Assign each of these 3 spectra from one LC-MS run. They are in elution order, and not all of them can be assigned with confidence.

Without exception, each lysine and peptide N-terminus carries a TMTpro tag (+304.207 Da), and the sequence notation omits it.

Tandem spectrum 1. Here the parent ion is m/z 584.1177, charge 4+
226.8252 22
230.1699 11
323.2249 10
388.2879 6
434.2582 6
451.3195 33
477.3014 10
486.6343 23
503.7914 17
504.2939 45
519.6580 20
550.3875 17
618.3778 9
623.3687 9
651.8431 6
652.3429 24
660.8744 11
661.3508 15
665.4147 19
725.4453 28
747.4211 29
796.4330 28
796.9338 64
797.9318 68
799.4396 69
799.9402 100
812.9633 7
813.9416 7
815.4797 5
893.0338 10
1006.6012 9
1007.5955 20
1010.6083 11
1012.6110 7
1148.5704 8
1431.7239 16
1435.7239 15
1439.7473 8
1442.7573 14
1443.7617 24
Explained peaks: -
Top candidate: no peptide assigned

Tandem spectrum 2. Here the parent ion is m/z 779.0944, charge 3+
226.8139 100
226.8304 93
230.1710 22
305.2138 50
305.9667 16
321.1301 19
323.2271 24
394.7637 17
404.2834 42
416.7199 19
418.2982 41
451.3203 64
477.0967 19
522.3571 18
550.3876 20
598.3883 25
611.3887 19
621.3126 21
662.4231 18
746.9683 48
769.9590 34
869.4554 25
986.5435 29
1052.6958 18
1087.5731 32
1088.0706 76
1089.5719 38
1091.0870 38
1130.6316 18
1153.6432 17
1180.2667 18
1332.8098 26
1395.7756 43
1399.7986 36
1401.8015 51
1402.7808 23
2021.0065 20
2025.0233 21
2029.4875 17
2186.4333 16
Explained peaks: -
Top candidate: no peptide assigned

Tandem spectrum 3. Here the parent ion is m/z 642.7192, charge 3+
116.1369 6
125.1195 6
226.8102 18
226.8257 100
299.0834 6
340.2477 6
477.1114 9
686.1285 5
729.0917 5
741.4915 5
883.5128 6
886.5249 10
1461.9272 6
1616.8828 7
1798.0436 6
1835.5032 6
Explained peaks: -
Top candidate: no peptide assigned

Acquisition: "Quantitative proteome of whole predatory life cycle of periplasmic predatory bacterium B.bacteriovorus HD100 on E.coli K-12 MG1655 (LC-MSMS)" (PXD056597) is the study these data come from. Sample: Bdellovibrio bacteriovorus HD100. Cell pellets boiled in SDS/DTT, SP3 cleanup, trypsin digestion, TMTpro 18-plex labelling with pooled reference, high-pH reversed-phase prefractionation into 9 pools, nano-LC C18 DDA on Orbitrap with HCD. Experimental condition: strain: HD100 and K-12 MG1655; material: cell pellet; genotype: wild type; medium: Ca/HEPES buffer. The proteins were cleaved with trypsin. Measured on Orbitrap Fusion Lumos.